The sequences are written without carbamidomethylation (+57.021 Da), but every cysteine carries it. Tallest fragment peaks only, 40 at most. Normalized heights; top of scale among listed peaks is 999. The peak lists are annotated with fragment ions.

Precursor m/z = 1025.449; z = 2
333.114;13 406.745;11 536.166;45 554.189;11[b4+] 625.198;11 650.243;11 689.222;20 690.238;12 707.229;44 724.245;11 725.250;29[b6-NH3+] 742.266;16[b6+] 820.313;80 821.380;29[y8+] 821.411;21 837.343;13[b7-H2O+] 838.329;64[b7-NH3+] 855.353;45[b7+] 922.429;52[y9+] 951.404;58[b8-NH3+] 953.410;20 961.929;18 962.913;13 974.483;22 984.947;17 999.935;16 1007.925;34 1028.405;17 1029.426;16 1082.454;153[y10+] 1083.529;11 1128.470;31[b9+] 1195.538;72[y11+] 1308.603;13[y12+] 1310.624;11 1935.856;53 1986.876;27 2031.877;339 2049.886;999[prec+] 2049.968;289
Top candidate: QYM[Oxidation]DSTLICTCEGASGIK
Certainty: highly likely
Other possibilities: none close
Chemical formula: C83H136N22O32S3; Theoretical neutral mass: 2048.8853 Da; Share of listed intensity explained: 57%; Bonds covered: 6 of 17; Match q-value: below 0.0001

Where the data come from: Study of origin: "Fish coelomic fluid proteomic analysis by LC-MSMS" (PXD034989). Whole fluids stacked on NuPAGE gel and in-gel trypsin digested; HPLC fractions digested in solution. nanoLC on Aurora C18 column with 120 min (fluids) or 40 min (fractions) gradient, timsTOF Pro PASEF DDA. Enzymatic digestion was performed using trypsin. These spectra were measured on timsTOF Pro.